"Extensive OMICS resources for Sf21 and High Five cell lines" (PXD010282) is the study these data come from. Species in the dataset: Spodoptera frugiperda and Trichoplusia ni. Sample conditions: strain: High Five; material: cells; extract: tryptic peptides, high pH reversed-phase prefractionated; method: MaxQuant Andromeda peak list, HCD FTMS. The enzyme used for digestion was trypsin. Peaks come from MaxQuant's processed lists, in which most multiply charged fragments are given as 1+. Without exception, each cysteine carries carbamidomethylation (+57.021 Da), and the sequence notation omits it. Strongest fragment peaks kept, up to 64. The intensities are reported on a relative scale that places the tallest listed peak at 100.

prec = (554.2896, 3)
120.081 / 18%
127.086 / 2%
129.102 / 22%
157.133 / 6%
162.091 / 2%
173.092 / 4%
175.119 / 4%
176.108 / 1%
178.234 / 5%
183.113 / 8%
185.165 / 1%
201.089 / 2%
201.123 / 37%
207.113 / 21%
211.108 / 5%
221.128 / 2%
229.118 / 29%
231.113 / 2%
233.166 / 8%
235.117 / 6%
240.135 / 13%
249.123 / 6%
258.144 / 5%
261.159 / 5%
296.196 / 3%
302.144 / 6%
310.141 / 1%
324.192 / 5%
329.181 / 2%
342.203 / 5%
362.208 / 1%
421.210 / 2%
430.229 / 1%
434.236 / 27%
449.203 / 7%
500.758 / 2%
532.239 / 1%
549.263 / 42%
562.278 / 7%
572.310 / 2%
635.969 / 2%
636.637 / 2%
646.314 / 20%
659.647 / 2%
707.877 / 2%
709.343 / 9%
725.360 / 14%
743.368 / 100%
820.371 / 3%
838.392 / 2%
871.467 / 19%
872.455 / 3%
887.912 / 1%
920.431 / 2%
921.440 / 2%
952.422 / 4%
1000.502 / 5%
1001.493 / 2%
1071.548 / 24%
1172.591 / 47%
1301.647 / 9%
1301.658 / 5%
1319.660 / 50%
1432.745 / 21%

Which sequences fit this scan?
EVIFTAEKPPN[Deamidated]SATR, confident, 99%

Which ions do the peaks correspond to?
{"175.119": "y1", "434.236": "y4", "549.263": "y5", "646.314": "y6", "743.368": "y7", "871.467": "y8", "1000.502": "y9", "500.758": "y9²⁺", "1071.548": "y10", "1172.591": "y11", "1319.660": "y12", "1432.745": "y13", "229.118": "b2", "342.203": "b3", "532.239": "y5-NH3", "725.360": "y7-H2O", "1301.647": "y12-H2O", "707.877": "y13-H2O²⁺", "211.108": "b2-H2O", "324.192": "b3-H2O", "572.310": "b5-H2O", "201.123": "a2", "173.092": "int. TA", "201.089": "int. AE", "221.128": "int. FT-CO", "231.113": "int. FT-H2O", "233.166": "int. IF-CO", "240.135": "int. EK-H2O", "249.123": "int. FT", "258.144": "int. EK", "261.159": "int. IF", "310.141": "int. PPN[Deamidated]", "329.181": "int. AEK", "362.208": "int. IFT", "430.229": "int. TAEK", "449.203": "int. FTAE", "120.081": "immonium F"}

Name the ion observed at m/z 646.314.
That's y6 at m/z 646.314, in other words the last 6 residues (PNSATR), charge 1+.

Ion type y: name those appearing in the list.
y1, y4, y5, y6, y7, y8, y9, y10, y11, y12 and y13.

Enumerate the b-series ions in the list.
b2 and b3.